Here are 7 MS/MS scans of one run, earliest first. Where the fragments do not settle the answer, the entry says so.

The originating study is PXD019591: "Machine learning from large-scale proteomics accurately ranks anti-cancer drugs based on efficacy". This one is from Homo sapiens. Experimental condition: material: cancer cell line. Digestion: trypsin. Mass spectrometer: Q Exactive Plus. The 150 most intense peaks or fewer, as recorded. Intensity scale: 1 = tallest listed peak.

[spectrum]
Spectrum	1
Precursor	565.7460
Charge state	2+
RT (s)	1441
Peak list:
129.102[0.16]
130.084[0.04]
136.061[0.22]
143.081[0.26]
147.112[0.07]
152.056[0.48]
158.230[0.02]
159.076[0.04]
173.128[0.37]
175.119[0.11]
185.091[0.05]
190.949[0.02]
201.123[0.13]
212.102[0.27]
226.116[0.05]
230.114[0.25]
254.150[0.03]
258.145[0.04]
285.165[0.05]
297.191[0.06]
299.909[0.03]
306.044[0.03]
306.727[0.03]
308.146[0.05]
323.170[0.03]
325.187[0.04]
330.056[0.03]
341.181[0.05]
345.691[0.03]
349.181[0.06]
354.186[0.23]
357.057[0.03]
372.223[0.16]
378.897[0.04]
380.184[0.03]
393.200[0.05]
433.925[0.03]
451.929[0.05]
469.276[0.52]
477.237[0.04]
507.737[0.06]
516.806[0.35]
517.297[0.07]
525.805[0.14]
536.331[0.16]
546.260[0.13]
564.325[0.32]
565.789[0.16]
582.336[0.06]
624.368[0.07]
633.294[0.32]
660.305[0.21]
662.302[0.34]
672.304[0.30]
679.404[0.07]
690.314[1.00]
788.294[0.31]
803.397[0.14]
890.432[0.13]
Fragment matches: b2 at 143.081, y1 at 175.119, b3-H2O at 212.102, b3 at 230.114, int. SLG at 258.145, b4-H2O at 325.187, y3 at 349.181, y4 at 477.237, y5-H3PO4 at 546.260, y6-H3PO4 at 633.294, y7-H3PO4 at 690.314, y7 at 788.294, y8-H3PO4 at 803.397, y9-H3PO4 at 890.432
Top hit: AASLGSS(+79.97)QSSR [high, 85%]; or AASLGS(+79.97)SQSSR [very low, 10%]
Organism: Homo sapiens

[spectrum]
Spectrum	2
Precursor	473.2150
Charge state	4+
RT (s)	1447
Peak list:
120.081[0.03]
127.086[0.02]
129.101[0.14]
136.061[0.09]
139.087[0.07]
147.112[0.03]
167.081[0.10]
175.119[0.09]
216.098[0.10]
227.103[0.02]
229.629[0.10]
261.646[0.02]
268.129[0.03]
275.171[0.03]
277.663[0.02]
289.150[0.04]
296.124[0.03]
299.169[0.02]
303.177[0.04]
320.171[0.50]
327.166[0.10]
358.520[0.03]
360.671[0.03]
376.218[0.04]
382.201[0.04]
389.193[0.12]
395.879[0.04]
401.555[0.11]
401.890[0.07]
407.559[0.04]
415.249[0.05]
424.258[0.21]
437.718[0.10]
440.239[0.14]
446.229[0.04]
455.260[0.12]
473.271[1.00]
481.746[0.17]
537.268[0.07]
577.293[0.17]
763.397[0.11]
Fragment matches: none
Top hit: no peptide assigned

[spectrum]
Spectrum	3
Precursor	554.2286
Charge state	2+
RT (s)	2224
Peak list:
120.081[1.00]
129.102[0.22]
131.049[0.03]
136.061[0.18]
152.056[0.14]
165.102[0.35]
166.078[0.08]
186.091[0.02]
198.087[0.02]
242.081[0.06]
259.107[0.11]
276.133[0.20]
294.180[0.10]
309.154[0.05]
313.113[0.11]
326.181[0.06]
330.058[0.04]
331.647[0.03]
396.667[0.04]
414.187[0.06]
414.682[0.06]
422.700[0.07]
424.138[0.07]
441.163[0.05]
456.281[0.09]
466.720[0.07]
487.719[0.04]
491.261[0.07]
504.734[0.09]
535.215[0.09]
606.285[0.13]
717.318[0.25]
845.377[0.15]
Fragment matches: imm(F) at 120.081, b2-NH3 at 259.107, b2 at 276.133, y2 at 294.180, b7-H3PO4++ at 422.700, y4-H3PO4 at 491.261, y5-H3PO4 at 606.285
Top hit: FQQDS(+79.97)QKF [high, 95%]
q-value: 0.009 | Organism: Homo sapiens

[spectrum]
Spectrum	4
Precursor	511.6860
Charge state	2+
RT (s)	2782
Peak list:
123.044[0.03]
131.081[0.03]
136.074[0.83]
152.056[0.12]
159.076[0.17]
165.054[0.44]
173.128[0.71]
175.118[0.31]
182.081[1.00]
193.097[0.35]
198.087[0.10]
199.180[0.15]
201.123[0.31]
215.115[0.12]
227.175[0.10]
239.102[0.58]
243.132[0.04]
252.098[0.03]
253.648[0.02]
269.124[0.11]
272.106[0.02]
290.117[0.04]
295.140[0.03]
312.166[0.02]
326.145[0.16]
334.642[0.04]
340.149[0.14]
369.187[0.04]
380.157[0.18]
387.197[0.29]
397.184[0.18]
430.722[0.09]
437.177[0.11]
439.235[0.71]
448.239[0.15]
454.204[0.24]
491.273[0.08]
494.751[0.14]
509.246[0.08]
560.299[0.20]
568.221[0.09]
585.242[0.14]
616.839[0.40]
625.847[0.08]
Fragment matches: none
Top hit: not identified

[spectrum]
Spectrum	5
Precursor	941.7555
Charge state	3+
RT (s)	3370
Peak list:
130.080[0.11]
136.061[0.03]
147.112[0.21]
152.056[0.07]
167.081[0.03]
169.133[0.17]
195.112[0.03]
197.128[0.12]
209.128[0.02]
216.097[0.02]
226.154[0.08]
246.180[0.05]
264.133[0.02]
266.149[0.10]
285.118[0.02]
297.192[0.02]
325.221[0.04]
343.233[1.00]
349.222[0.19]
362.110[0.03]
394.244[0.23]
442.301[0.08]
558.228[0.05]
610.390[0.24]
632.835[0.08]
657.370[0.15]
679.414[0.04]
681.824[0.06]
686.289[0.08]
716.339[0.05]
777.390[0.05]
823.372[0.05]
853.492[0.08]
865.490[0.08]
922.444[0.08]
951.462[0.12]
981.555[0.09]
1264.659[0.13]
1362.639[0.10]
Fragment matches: none
Top hit: no reliable match

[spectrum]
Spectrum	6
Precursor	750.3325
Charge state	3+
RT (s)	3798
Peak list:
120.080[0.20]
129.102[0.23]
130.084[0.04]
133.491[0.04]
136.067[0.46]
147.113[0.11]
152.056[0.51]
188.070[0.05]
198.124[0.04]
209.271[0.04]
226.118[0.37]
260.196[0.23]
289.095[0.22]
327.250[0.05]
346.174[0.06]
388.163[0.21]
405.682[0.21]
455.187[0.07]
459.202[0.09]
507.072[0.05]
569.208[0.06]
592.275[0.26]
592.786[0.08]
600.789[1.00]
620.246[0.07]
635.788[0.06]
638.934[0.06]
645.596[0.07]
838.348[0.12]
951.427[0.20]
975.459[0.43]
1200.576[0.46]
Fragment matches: imm(F) at 120.080, y1-H2O at 129.102, y1-NH3 at 130.084, y1 at 147.113, int. PQ-CO at 198.124, int. PQ at 226.118, y2 at 260.196, b2 at 289.095, b3 at 388.163, int. PQND at 455.187, b4 at 459.202, y10-NH3++ at 592.275, y10++ at 600.789, b7-H3PO4 at 838.348, b8-H3PO4 at 951.427, y8 at 975.459, y10 at 1200.576
Top hit: C(+57.02)QVAFS(+79.97)YLPQNDDELELK [high, 90%]
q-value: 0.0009 | Organism: Homo sapiens

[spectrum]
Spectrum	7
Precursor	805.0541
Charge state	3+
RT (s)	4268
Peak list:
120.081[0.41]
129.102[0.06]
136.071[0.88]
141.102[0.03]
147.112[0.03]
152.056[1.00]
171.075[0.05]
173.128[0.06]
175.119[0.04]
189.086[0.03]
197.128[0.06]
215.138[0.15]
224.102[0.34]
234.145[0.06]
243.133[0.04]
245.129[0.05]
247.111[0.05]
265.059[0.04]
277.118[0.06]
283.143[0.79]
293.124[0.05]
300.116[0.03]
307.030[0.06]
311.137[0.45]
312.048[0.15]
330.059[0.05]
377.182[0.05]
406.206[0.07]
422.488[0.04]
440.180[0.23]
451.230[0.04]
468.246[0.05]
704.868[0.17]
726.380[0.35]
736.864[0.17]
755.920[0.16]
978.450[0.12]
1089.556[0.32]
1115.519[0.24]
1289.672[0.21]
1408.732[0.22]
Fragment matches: imm(F) at 120.081, y1-H2O at 129.102, y1 at 147.112, y2 at 234.145, a2 at 283.143, b2-H2O at 293.124, b2 at 311.137, b3 at 440.180, y4 at 468.246, y12-CH4SO++ at 704.868, y12++ at 736.864, y8 at 978.450, y9 at 1115.519
Top hit: YFEITSEAPFLHYLSM(+15.99)FSSK [high, 90%]
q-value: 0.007 | Organism: Homo sapiens